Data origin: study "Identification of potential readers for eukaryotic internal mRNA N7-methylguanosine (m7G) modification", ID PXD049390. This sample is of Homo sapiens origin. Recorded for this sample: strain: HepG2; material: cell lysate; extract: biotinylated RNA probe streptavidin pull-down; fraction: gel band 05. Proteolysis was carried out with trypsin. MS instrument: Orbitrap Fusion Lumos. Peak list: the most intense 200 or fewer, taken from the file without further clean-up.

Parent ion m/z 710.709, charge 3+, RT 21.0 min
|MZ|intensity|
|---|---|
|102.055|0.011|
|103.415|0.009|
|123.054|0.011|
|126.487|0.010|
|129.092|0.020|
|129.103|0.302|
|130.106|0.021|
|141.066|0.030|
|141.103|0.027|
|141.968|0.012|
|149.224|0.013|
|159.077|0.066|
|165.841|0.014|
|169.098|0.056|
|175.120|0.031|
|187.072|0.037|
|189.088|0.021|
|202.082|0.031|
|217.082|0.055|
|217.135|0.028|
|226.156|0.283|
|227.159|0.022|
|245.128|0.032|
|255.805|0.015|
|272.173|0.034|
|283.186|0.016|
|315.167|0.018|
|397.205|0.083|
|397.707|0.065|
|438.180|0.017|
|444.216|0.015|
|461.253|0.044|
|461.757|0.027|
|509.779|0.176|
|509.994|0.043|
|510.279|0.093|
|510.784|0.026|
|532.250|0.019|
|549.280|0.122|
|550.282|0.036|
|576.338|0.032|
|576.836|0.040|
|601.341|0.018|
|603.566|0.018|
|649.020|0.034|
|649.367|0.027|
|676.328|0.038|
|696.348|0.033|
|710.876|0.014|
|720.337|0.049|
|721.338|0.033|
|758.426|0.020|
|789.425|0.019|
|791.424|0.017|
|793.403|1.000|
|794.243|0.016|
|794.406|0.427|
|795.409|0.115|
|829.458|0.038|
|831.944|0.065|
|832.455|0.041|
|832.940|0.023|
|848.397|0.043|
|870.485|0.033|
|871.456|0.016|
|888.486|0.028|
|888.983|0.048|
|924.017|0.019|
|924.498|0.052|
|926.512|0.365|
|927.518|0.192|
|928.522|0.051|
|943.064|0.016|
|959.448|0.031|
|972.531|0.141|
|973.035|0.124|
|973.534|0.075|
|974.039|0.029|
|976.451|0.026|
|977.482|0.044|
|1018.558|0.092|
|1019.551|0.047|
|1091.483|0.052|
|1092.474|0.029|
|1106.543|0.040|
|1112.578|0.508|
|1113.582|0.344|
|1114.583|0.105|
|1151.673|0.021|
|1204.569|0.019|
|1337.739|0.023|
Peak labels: y1 = 175.120, y4 = 549.280, y5 = 696.348, y6 = 793.403, y6^2 = 397.205, y7^2 = 461.253, y8 = 1018.558, y8^2 = 509.779, y13^2 = 831.944, y14^2 = 888.486, y16^2 = 972.531, b2 = 187.072, b10 = 1112.578, b12 = 1337.739, b14^2 = 791.424, y4-NH3 = 532.250, a2 = 159.077, internal PA-CO = 141.103, internal PA = 169.098, internal PF-CO = 217.135, internal PK = 226.156, internal PF = 245.128, E immonium = 102.055, internal PK iso1 = 227.159, y6^2 iso1 = 397.707, y7^2 iso1 = 461.757, y8^2 iso1 = 510.279, y8^2 iso2 = 510.784, y4 iso1 = 550.282, y6 iso1 = 794.406, y6 iso2 = 795.409, y14^2 iso1 = 888.983, y16^2 iso1 = 973.035, y16^2 iso2 = 973.534, y16^2 iso3 = 974.039, b10 iso1 = 1113.582, b10 iso2 = 1114.583
ID: GEPAIYRPLDPKPFPNYR - secure, 99%
Modifications: none
Monoisotopic mass: 2129.1058 Da
Intensity explained: 66%
Protein match: Double-stranded RNA-binding protein Staufen homolog 2 (STAU2, Q9NUL3)
Protein positions: 108-125
Taxon: Homo sapiens